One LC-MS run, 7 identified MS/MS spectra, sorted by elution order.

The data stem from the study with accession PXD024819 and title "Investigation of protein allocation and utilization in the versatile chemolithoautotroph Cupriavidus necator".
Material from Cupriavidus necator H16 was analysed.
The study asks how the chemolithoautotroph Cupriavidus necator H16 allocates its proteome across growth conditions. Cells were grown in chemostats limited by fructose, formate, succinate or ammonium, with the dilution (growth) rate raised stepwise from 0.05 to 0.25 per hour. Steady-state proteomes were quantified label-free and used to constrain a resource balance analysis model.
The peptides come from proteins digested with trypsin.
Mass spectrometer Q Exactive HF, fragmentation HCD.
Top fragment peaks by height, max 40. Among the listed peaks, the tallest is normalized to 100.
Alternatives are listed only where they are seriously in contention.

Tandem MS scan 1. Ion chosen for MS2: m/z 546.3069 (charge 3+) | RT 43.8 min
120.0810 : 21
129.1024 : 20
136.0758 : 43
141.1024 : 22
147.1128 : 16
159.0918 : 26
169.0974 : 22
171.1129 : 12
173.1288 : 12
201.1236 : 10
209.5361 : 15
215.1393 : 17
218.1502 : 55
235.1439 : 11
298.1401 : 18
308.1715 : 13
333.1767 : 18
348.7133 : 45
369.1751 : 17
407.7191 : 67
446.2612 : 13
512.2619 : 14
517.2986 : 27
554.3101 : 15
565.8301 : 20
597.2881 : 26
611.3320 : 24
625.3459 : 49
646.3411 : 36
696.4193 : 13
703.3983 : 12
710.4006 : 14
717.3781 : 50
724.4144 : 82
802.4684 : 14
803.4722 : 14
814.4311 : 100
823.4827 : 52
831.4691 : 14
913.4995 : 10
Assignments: 147.1128 (y1+ +K) | 218.1502 (y2+ +A) | 333.1767 (y3+ +D) | 446.2612 (y4+ +L) | 517.2986 (y5+ +A) | 646.3411 (y6+ +E) | 717.3781 (y7+ +A) | 814.4311 (y8+ +P) | 407.7191 (y8++) | 913.4995 (y9+ +V) | 171.1129 (b2+ +LG) | 554.3101 (b5+ +FVH) | 625.3459 (b6+ +A) | 724.4144 (b7+ +V) | 823.4827 (b8+ +V) | 129.1024 (y1-H2O+) | 201.1236 (y2-NH3+) | 696.4193 (a7+) | 141.1024 (internal-PA-CO) | 169.0974 (internal-PA) | 298.1401 (internal-PAE) | 308.1715 (internal-VHA) | 369.1751 (internal-PAEA) | 597.2881 (internal-PAEALD) | 120.0810 (imm. F)
Ranked matches:
- LGFVHAVVPAEALDAK | 99%
Calculated monoisotopic mass: 1635.8984 Da | Residues whose order the peaks leave open: L1-G2, F3-H5

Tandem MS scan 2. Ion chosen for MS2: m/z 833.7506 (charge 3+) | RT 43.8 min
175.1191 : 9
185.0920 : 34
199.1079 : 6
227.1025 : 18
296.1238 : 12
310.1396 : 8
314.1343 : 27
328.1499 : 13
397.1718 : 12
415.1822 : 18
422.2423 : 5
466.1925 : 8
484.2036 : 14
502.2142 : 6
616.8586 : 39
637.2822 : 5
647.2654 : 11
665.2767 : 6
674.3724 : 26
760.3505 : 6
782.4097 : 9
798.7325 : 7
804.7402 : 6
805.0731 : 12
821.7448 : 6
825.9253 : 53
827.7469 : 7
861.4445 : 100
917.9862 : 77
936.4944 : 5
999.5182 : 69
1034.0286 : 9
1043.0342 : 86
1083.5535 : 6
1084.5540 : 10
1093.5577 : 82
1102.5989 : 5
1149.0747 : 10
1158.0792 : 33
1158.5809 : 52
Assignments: 175.1191 (y1+ +R) | 422.2423 (y7++) | 616.8586 (y10++ +IYI) | 674.3724 (y11++ +D) | 782.4097 (y13++ +TD) | 825.9253 (y14++ +S) | 861.4445 (y15++ +A) | 917.9862 (y16++ +L) | 999.5182 (y17++ +Y) | 1043.0342 (y18++ +S) | 1093.5577 (y19++ +T) | 1158.0792 (y20++ +E) | 804.7402 (y21+++ +P) | 185.0920 (b2+ +SP) | 314.1343 (b3+ +E) | 415.1822 (b4+ +T) | 502.2142 (b5+ +S) | 665.2767 (b6+ +Y) | 1102.5989 (y9-NH3+) | 1034.0286 (y18-H2O++) | 1084.5540 (y19-H2O++) | 1149.0747 (y20-H2O++) | 296.1238 (b3-H2O+) | 397.1718 (b4-H2O+) | 484.2036 (b5-H2O+) | 647.2654 (b6-H2O+) | 760.3505 (b7-H2O+) | 637.2822 (a6+) | 827.7469 (precursor-H2O+++) | 199.1079 (internal-PE-CO) | 227.1025 (internal-PE) | 310.1396 (internal-PET-H2O) | 328.1499 (internal-PET) | 805.0731 (y21+++ 13C) | 1158.5809 (y20++ 13C)
Ranked matches:
- SPETSYLASTDDIYISPSQIRR | 99%
Calculated monoisotopic mass: 2498.2289 Da | Residues whose order the peaks leave open: T10-D11, I13-I15, S16-R21

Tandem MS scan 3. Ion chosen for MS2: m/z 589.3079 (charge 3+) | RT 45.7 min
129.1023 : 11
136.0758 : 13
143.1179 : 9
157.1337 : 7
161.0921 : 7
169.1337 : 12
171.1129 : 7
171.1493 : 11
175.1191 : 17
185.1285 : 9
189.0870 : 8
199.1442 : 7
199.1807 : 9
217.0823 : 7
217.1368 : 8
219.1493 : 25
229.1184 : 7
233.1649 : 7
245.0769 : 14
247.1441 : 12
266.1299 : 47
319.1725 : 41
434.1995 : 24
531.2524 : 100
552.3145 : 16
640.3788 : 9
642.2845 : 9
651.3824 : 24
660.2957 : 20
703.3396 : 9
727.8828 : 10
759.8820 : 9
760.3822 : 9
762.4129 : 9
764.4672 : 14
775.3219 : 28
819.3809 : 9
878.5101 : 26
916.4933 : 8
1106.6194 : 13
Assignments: 175.1191 (y1+ +R) | 319.1725 (y3+ +SG) | 434.1995 (y4+ +D) | 531.2524 (y5+ +P) | 266.1299 (y5++) | 660.2957 (y6+ +E) | 775.3219 (y7+ +D) | 189.0870 (b2+ +ST) | 552.3145 (b5+ +LLH) | 651.3824 (b6+ +V) | 764.4672 (b7+ +L) | 878.5101 (b9+ +GG) | 1106.6194 (b11+ +LD) | 642.2845 (y6-H2O+) | 161.0921 (a2+) | 143.1179 (internal-LG-CO) | 171.1129 (internal-LG) | 217.0823 (internal-DE-CO) | 229.1184 (internal-LD) | 245.0769 (internal-DE)
Ranked matches:
- STLLHVLGGLDEPDSGR | 99%
Calculated monoisotopic mass: 1764.9006 Da | Residues whose order the peaks leave open: S1-T2, L3-H5, S15-G16

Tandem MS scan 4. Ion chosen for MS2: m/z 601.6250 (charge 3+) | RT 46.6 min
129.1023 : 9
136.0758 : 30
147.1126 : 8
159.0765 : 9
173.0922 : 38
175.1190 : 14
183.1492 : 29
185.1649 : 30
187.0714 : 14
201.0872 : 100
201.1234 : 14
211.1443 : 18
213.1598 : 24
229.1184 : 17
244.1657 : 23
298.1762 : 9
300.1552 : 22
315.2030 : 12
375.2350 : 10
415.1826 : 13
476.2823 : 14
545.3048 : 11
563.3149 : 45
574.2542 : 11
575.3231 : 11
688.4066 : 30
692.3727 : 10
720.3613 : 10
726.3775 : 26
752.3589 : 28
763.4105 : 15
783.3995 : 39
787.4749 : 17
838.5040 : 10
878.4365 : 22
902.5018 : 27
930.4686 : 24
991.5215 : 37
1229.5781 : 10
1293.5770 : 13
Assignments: 175.1190 (y1+ +R) | 375.2350 (y3+ +SL) | 476.2823 (y4+ +T) | 563.3149 (y5+ +S) | 783.3995 (y7+ +GY) | 930.4686 (y8+ +F) | 1293.5770 (y11+ +SEM[Oxidation]) | 752.3589 (y13++ +PL) | 201.0872 (b2+ +AE) | 300.1552 (b3+ +V) | 545.3048 (y5-H2O+) | 1229.5781 (y11-CH4SO+) | 720.3613 (y13-CH4SO++) | 173.0922 (a2+) | 183.1492 (internal-PL-CO) | 201.1234 (internal-LS) | 211.1443 (internal-PL) | 229.1184 (internal-EV) | 298.1762 (internal-PLS) | 574.2542 (internal-PLSEM[Oxidation]) | 136.0758 (imm. Y)
Ranked matches:
- AEVPLSEM[Oxidation]FGYSTSLR | 99%
Calculated monoisotopic mass: 1801.8557 Da | Residues whose order the peaks leave open: A1-E2, P4-L5, S6-M8, G10-Y11, S14-L15
Likely also present: ADLDVIM[Oxidation]IAPK (2+), giving 147.1126 (y1+) | 187.0714 (b2+) | 244.1657 (y2+) | 315.2030 (y3+) | 415.1826 (b4+) | 575.3231 (y5+) | 688.4066 (y6+) | 787.4749 (y7+) | 902.5018 (y8+)

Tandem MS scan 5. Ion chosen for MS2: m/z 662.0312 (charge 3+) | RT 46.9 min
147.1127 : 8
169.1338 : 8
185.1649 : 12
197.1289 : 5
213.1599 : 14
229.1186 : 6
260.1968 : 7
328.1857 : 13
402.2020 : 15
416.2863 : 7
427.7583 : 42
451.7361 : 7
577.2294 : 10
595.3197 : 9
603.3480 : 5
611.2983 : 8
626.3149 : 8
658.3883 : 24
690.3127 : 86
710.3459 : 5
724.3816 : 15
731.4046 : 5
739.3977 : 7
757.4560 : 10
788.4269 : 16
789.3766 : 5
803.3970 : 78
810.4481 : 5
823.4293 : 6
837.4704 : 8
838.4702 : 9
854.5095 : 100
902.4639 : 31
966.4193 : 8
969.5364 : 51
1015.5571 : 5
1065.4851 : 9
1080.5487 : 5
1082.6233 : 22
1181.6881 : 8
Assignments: 147.1127 (y1+ +K) | 260.1968 (y2+ +I) | 416.2863 (y4+ +GV) | 658.3883 (y6+ +NQ) | 757.4560 (y7+ +V) | 854.5095 (y8+ +P) | 427.7583 (y8++) | 969.5364 (y9+ +D) | 1082.6233 (y10+ +L) | 1181.6881 (y11+ +V) | 577.2294 (b5+) | 690.3127 (b6+ +I) | 803.3970 (b7+ +I) | 402.2020 (b7++) | 902.4639 (b8+ +V) | 451.7361 (b8++) | 1015.5571 (b9+ +L) | 626.3149 (b6-CH4SO+) | 739.3977 (b7-CH4SO+) | 838.4702 (b8-CH4SO+) | 169.1338 (internal-PV-CO) | 185.1649 (internal-IV-CO) | 197.1289 (internal-PV) | 213.1599 (internal-IV) | 229.1186 (internal-LD) | 328.1857 (internal-VLD) | 595.3197 (internal-PVNQGV)
Ranked matches:
- M[Oxidation]KDDAIIVLDPVNQGVIK | 99%
Calculated monoisotopic mass: 1983.0711 Da | Residues whose order the peaks leave open: M1-A5, N13-Q14, G15-V16
Likely also present: HLGATMIIENLGGAGGTIGAK (3+), giving 603.3480 (y7+) | 611.2983 (b6+) | 724.3816 (b7+) | 731.4046 (y9+) | 788.4269 (y10+) | 837.4704 (b8+) | 1080.5487 (b10+)

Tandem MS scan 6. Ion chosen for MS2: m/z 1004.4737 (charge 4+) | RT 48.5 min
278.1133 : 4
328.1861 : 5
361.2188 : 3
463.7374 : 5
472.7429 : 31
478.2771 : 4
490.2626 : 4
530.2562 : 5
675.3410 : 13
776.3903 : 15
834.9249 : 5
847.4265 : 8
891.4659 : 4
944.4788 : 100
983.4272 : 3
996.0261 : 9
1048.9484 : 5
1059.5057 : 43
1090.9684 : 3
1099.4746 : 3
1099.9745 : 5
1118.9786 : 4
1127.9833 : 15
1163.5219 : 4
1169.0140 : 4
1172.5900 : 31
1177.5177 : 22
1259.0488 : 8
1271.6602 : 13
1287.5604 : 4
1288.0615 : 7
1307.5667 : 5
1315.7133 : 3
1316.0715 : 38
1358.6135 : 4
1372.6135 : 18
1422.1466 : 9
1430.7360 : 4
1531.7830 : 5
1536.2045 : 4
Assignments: 361.2188 (y3+ +SVR) | 490.2626 (y4+ +E) | 675.3410 (y6+ +GQ) | 776.3903 (y7+ +T) | 847.4265 (y8+ +A) | 944.4788 (y9+ +P) | 472.7429 (y9++) | 1059.5057 (y10+ +D) | 530.2562 (y10++) | 1172.5900 (y11+ +I) | 1271.6602 (y12+ +V) | 983.4272 (b17++) | 1048.9484 (b18++ +M) | 1099.4746 (b19++ +T) | 1127.9833 (b20++ +G) | 1177.5177 (b21++ +V) | 1259.0488 (b22++ +Y) | 1287.5604 (b23++ +G) | 1316.0715 (b24++ +G) | 1372.6135 (b25++ +I) | 1422.1466 (b26++ +V) | 1536.2045 (b28++ +ID) | 463.7374 (y9-H2O++) | 1090.9684 (b19-NH3++) | 1118.9786 (b20-H2O++) | 1169.0140 (b21-NH3++) | 1307.5667 (b24-NH3++) | 278.1133 (internal-YGG) | 328.1861 (internal-VID) | 1099.9745 (b19++ 13C) | 1288.0615 (b23++ 13C)
Ranked matches:
- VAQTGSYWYHSHSGFQEMTGVYGGIVIDPATGQESVR | 90%
Calculated monoisotopic mass: 4013.8643 Da | Residues whose order the peaks leave open: V1-E17, G32-Q33, S35-R37

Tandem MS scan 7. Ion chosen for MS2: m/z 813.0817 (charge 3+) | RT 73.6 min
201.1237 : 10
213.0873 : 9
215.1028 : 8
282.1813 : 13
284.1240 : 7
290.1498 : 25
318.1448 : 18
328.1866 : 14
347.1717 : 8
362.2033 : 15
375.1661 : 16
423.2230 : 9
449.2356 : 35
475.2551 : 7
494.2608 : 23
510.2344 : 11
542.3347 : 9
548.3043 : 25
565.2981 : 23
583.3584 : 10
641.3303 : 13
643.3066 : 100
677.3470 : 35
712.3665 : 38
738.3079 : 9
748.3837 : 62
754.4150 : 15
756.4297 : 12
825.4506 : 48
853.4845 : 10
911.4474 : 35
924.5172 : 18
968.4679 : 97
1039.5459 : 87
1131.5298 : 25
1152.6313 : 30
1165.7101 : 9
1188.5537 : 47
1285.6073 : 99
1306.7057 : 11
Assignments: 362.2033 (y4+) | 449.2356 (y5+ +S) | 548.3043 (y6+ +V) | 677.3470 (y7+ +E) | 748.3837 (y8+ +A) | 911.4474 (y9+ +Y) | 968.4679 (y10+ +G) | 1131.5298 (y11+ +Y) | 1188.5537 (y12+ +G) | 1285.6073 (y13+ +P) | 643.3066 (y13++) | 284.1240 (b3+ +APD) | 494.2608 (b5+ +PL) | 565.2981 (b6+ +A) | 712.3665 (b7+ +F) | 825.4506 (b8+ +L) | 924.5172 (b9+ +V) | 1039.5459 (b10+ +D) | 1152.6313 (b11+ +L) | 1306.7057 (b13+ +PG) | 201.1237 (y2-NH3+) | 213.0873 (internal-PD) | 215.1028 (internal-VD) | 282.1813 (internal-PLA) | 318.1448 (internal-PGY) | 328.1866 (internal-LVD) | 375.1661 (internal-PGYG) | 423.2230 (internal-PDPL) | 475.2551 (internal-FLVD) | 542.3347 (internal-PLAFL) | 641.3303 (internal-PDPLAF)
Ranked matches:
- APDPLAFLVDLPGYGYAEVSGSAK | 99%
Calculated monoisotopic mass: 2436.2213 Da | Residues whose order the peaks leave open: A1-D3, P4-L5, G21-K24